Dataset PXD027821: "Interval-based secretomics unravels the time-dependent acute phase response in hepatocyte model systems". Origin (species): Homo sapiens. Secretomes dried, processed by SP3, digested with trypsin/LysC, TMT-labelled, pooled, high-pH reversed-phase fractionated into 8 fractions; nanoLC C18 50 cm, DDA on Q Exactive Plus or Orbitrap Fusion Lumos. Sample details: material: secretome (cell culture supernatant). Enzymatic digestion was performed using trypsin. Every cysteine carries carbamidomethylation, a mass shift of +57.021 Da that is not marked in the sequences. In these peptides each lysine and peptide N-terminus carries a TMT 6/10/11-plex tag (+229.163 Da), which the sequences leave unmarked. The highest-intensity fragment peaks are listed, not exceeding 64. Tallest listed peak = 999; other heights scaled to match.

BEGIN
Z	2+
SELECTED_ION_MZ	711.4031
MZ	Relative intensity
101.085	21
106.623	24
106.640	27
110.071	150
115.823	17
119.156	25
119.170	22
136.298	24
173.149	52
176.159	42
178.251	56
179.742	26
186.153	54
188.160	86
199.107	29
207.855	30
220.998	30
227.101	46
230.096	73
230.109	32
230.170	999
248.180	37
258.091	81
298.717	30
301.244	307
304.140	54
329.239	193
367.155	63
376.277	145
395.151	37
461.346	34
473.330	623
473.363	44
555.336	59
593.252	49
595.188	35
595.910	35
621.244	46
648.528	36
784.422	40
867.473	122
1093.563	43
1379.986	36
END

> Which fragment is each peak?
[(376.277, "y1 +K"), (473.330, "y2 +P"), (867.473, "y5 +PCH"), (1093.563, "y7 +PE"), (329.239, "b1 +V"), (555.336, "b3 +PE"), (301.244, "a1"), (199.107, "int. PE-CO"), (227.101, "int. PE"), (230.096, "int. PC-CO"), (258.091, "int. PC"), (395.151, "int. PCH"), (621.244, "int. PEPCH"), (110.071, "imm(H)"), (230.170, "intact tag")]

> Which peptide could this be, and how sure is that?
1. VPEPCHPK: 0.95

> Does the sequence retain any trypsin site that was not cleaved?
No missed sites.

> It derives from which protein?
Cornifin-A (SPRR1A, P35321), residues 45 to 52; it is shared, with other genes numbering 1.

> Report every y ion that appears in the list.
y1, y2, y5 and y7.

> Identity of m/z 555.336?
For m/z 555.336, the assignment is b3: the first 3 residues (VPE), charge 1+.